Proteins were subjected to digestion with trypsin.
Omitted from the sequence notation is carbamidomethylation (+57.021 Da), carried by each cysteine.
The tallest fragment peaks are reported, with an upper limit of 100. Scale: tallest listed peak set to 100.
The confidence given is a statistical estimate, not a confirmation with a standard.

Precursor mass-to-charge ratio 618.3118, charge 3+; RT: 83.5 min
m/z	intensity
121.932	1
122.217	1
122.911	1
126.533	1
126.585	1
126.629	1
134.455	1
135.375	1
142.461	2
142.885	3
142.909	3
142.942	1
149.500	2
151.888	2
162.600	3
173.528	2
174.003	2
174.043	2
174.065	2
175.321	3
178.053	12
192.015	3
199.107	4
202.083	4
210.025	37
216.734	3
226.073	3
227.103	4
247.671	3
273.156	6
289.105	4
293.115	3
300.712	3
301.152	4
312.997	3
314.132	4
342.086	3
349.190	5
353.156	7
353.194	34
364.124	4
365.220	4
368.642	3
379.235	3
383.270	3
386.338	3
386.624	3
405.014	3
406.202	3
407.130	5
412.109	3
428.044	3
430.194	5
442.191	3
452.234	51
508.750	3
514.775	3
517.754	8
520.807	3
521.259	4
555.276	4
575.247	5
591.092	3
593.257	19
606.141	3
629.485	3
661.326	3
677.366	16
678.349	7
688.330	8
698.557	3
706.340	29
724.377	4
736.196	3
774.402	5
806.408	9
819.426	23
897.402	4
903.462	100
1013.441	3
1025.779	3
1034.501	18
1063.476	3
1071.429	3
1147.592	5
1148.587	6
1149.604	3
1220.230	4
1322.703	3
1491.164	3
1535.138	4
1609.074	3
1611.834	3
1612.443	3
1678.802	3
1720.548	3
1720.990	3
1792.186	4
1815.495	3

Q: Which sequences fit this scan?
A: SGGVEYIIMPESQIMAK
Match confidence: 0.90
Next best: SGGIDYIIMPESQIMAK, probability 0.05
Another sequence also explains some of the peaks.

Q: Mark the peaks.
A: 199.107 -> int. PE-CO, 202.083 -> b3, 227.103 -> int. PE, 273.156 -> a4, 293.115 -> int. EY, 301.152 -> b4, 314.132 -> int. PES, 349.190 -> y3, 430.194 -> b5, 442.191 -> int. PESQ, 452.234 -> y8++, 508.750 -> y9-H2O++, 517.754 -> y9++, 555.276 -> int. PESQI, 575.247 -> b6-H2O, 593.257 -> b6, 677.366 -> y6, 678.349 -> a7, 688.330 -> b7-H2O, 706.340 -> b7, 806.408 -> y7, 819.426 -> b8, 903.462 -> y8, 1034.501 -> y9, 1147.592 -> y10, 1148.587 -> y10 isotope

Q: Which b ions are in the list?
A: b3, b4, b5, b6, b7 and b8.

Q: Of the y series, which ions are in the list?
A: y3, y6, y7, y8, y9 and y10.

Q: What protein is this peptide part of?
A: Co-chaperonin GroES (groES, A0A916KN43), residues 79 to 95.

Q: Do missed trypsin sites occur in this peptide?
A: Zero.